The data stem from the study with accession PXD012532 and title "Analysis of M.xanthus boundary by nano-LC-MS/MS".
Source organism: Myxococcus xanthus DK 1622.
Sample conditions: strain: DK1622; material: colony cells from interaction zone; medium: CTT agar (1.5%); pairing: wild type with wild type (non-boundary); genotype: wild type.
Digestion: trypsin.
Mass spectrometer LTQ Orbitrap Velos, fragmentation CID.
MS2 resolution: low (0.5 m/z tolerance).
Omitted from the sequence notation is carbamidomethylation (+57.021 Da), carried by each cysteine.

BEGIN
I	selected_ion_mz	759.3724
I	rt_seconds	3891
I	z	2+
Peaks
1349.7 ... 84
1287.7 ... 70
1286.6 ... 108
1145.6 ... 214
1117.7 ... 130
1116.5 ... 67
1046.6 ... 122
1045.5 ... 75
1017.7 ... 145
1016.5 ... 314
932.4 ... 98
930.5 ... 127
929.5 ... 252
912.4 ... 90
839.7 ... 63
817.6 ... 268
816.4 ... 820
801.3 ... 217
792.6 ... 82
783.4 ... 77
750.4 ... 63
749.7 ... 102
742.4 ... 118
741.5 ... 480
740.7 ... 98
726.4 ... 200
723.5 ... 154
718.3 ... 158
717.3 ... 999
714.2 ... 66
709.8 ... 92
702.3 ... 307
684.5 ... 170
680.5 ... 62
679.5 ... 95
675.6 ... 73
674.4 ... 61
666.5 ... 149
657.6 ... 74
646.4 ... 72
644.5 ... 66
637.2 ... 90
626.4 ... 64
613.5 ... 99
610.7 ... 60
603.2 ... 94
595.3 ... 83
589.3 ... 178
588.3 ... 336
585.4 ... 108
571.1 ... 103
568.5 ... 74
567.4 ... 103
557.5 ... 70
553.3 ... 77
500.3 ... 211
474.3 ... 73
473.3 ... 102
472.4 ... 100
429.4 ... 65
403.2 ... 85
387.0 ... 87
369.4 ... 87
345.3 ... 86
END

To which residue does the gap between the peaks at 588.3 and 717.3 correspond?
The peaks are 129.0 apart, matching glutamate (E) with residue mass 129.0.

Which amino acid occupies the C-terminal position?
R (arginine).

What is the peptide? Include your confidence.
- VSGEESLVEDQLGR 0.99

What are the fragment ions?
y3 = 345.3 | y4 = 473.3 | y5 = 588.3 | y12^2 = 666.5 | a7 = 674.4 | b7 = 702.3 | y13^2 = 709.8 | y6 = 717.3 | y6+i = 718.3 | precursor-18^2 = 750.4 | b8-18 = 783.4 | b8 = 801.3 | y7 = 816.4 | b9-18 = 912.4 | y8 = 929.5 | y9 = 1016.5 | b10 = 1045.5 | y10 = 1145.6 | b12 = 1286.6 | b12+i = 1287.7

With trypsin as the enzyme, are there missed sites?
Missed cleavages: none.

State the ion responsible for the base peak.
Ion: y6. m/z: 717.3. Corresponds to the last 6 residues (EDQLGR), charge 1+.

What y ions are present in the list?
y3, y4, y5, y6, y7, y8, y9, y10, y12 and y13.